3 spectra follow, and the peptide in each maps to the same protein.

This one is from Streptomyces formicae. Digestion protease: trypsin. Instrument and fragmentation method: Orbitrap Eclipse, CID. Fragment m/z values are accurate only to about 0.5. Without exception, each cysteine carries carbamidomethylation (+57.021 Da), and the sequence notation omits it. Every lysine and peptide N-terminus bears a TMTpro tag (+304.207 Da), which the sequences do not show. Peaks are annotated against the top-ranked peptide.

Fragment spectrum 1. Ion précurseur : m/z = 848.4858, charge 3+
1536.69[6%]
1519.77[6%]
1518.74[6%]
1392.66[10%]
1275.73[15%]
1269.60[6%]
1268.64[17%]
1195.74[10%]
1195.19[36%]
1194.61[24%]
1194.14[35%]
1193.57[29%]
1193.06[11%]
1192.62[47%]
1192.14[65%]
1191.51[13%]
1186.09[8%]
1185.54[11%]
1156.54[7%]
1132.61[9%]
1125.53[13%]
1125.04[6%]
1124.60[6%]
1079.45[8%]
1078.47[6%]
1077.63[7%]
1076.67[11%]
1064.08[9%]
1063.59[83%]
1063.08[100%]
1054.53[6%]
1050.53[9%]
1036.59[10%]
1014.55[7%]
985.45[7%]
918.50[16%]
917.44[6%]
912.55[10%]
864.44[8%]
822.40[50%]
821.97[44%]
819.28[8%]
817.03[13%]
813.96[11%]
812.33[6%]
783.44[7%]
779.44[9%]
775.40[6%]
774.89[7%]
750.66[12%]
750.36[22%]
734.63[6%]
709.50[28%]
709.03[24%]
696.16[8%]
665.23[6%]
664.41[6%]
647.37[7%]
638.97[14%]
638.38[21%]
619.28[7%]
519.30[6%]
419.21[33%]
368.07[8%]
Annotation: 664.41 is y3 +GKR, 864.44 is y5 +EA, 1076.67 is y7 +LV, 1275.73 is y10 +GAA, 638.38 is y10++, 696.16 is y11++ +D, 1518.74 is y13 +GA, 1014.55 is y18++, 1063.08 is y19++ +P, 419.21 is b1 +N, 783.44 is b5, 912.55 is b6 +E, 1268.64 is b10, 734.63 is b13++ +GAA, 1185.54 is b19++, 647.37 is y3-NH3, 1077.63 is y7 isotope, 1269.60 is b10 isotope, 1519.77 is y13 isotope
Putative IDs: {"NPPAVELGADGAALVEAGKR": "99%"}

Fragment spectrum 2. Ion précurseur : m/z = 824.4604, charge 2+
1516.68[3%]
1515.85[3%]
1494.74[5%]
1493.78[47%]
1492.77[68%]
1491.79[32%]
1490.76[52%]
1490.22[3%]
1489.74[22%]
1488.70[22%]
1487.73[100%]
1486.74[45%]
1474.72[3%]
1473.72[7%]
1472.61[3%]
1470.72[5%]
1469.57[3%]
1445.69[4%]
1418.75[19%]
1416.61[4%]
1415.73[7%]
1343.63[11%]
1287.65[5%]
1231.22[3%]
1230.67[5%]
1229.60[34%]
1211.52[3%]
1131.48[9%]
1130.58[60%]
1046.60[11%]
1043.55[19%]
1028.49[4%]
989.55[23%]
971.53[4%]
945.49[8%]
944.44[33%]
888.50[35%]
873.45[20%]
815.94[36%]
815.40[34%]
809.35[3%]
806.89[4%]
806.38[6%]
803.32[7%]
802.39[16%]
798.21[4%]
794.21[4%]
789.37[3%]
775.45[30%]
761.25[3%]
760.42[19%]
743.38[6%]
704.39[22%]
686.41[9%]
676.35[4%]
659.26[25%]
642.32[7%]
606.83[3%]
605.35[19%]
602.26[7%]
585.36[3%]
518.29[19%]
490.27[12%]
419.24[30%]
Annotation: 602.26 is y5, 659.26 is y6 +G, 760.42 is y7 +T, 873.45 is y8 +L, 944.44 is y9 +A, 1043.55 is y10 +V, 1130.58 is y11 +S, 1229.60 is y12 +V, 419.24 is b1 +N, 518.29 is b2 +V, 605.35 is b3 +S, 704.39 is b4 +V, 775.45 is b5 +A, 888.50 is b6 +L, 989.55 is b7 +T, 1046.60 is b8 +G, 1230.67 is b10 +PS, 1287.65 is b11 +G, 1473.72 is b12 +W, 642.32 is y6-NH3, 743.38 is y7-NH3, 686.41 is b4-H2O, 971.53 is b7-H2O, 1028.49 is b8-H2O, 490.27 is a2, 676.35 is a4, 1445.69 is a12, 815.40 is parent-H2O++, 761.25 is y7 isotope, 945.49 is y9 isotope, 1131.48 is y11 isotope, 1474.72 is b12 isotope
Putative IDs: {"NVSVALTGPSGWR": "99%"}

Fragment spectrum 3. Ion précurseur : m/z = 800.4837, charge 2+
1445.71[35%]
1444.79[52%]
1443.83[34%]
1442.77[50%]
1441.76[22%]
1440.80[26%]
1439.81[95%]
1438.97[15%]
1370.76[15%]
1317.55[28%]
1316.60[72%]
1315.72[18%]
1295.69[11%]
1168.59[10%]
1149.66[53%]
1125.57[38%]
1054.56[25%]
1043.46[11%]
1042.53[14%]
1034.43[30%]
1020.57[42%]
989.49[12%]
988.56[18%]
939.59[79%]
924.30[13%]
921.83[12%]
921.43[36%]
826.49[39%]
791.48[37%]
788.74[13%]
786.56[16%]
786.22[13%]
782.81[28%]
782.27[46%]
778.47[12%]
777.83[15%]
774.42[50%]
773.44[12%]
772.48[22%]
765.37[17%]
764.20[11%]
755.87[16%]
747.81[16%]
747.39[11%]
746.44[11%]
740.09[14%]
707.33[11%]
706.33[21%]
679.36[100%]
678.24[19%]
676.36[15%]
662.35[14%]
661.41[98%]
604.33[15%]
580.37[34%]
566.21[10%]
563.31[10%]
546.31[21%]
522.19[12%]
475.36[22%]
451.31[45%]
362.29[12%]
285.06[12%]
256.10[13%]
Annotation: 451.31 is y1 +K, 580.37 is y2 +E, 679.36 is y3 +V, 826.49 is y4 +F, 939.59 is y5 +I, 1054.56 is y6 +D, 1125.57 is y7 +A, 362.29 is b1 +G, 475.36 is b2 +I, 546.31 is b3 +A, 661.41 is b4 +D, 774.42 is b5 +I, 921.43 is b6 +F, 1020.57 is b7 +V, 1149.66 is b8 +E, 746.44 is a5, 563.31 is y2-NH3 or y7++, 791.48 is parent-H2O++
Putative IDs: {"GIADIFVEK": "99%"}

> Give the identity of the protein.
Alpha-galactosidase (KY5_0888, A0A291Q335).

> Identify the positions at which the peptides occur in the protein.
GIADIFVEK (92-100), NPPAVELGADGAALVEAGKR (435-454), NVSVALTGPSGWR (471-483).

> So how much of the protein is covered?
Together they cover 42 out of 694 residues (6%).